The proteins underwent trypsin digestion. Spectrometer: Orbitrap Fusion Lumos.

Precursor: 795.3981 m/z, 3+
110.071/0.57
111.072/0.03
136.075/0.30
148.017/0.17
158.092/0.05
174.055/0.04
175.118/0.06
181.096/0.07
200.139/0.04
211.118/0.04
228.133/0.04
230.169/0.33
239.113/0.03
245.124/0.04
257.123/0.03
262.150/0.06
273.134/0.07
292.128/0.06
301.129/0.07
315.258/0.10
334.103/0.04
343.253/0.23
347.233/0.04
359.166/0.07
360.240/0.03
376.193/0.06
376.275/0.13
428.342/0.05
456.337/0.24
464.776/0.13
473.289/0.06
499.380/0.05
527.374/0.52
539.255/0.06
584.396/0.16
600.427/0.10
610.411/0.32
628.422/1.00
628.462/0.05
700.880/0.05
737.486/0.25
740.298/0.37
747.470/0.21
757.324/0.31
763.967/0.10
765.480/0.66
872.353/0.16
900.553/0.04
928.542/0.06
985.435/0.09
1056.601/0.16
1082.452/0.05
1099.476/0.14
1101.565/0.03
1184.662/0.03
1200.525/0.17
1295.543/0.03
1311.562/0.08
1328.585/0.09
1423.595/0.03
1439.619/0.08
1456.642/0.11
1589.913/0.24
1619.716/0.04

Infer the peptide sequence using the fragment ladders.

Precursor record: m/z 795.3981 | charge 3+ | neutral mass 2383.172 Da.

From a start of water plus a proton (19.018), the y ions read from the C-terminal end:
y1 175.118: +156.100 = R
y2 262.150: +87.032 = S
y3 376.193: +114.043 = N
y4 539.255: +163.062 = Y
y ion 757.324: +218.069 = a gap that fits A + M(+15.99), or M + S (order open)
y ion 872.353: +115.029 = D
y ion 985.435: +113.082 = L/I
y ion 1099.476: +114.041 = N
y ion 1200.525: +101.049 = T
y ion 1328.585: +128.060 = Q
y ion 1456.642: +128.057 = Q
y ion 1619.716: +163.074 = Y
The whole peptide (MH+) lies 764.46 above the last y ion, matching a gap, left open

b ladder, read from the N-terminal end, beginning with a proton (1.007):
b1 343.253: +342.246 = L/I with the terminal +229.16
b2 456.337: +113.084 = L/I
b3 527.374: +71.037 = A
b4 628.422: +101.048 = T
b5 765.480: +137.058 = H
b6 928.542: +163.062 = Y
b7 1056.601: +128.059 = Q
b8 1184.662: +128.061 = Q

Sequence with mass gaps: [TMT6plex]-LLATHYQQTNLD[218.069 Da]YNSR. L = Leu or Ile.

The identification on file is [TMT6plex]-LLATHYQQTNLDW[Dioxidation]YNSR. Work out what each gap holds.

The gap of 218.069 is W[Dioxidation], calculated 218.069.
Total: 2383.176 Da calculated, 2383.172 Da from the precursor.

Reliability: fairly high
Assignments: [(110.07, "H immonium"), (136.08, "Y immonium"), (158.09, "y1-17"), (175.12, "y1"), (200.14, "NL-28 internal"), (211.12, "TH-28 internal"), (228.13, "NL internal"), (230.17, "intact tag"), (239.11, "TH internal"), (245.12, "y2-17"), (257.12, "QQ internal"), (262.15, "y2"), (273.13, "HY-28 internal"), (292.13, "YQ internal"), (301.13, "HY internal"), (315.26, "a1"), (334.10, "DW[Dioxidation] internal"), (343.25, "b1"), (359.17, "y3-17"), (376.19, "y3"), (428.34, "a2"), (456.34, "b2"), (464.78, "b6^2"), (499.38, "a3"), (527.37, "b3"), (539.26, "y4"), (600.43, "a4"), (610.41, "b4-18"), (628.42, "b4"), (737.49, "a5"), (740.30, "y5-17"), (747.47, "b5-18"), (757.32, "y5"), (765.48, "b5"), (872.35, "y6"), (900.55, "a6"), (928.54, "b6"), (985.44, "y7"), (1056.60, "b7"), (1082.45, "y8-17"), (1099.48, "y8"), (1184.66, "b8"), (1200.53, "y9"), (1311.56, "y10-17"), (1328.59, "y10"), (1439.62, "y11-17"), (1456.64, "y11"), (1619.72, "y12")]